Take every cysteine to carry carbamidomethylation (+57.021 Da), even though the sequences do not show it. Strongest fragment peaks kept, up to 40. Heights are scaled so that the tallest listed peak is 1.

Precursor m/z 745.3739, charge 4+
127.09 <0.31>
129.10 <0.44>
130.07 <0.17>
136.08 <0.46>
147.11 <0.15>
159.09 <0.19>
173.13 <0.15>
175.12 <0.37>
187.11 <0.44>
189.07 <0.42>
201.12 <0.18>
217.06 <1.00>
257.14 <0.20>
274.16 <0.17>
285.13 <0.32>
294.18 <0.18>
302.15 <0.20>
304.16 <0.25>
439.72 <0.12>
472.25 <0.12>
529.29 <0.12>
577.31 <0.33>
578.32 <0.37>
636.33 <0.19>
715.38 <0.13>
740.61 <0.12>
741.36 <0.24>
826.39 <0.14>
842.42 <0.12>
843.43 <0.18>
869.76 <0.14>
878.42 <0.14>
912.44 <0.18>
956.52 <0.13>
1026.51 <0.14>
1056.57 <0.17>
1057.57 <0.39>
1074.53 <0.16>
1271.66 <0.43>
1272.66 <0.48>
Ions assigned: 175.12: y1 +R, 304.16: y2 +E, 741.36: y6, 878.42: y7 +H, 439.72: y7++, 912.44: y15++, 285.13: b2 +HF, 257.14: a2, 740.61: p-H2O++++
Sequence: HFSPEDLTVKVQDDFVEIHGKHN(+0.98)ER picked at isotope +1
Probability: 75%
Competing matches: none in contention

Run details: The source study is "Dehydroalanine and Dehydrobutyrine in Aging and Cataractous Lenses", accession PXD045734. Organism of origin: Homo sapiens. The digestion used trypsin. The mass spectrometer used was Q Exactive, with HCD as the fragmentation method.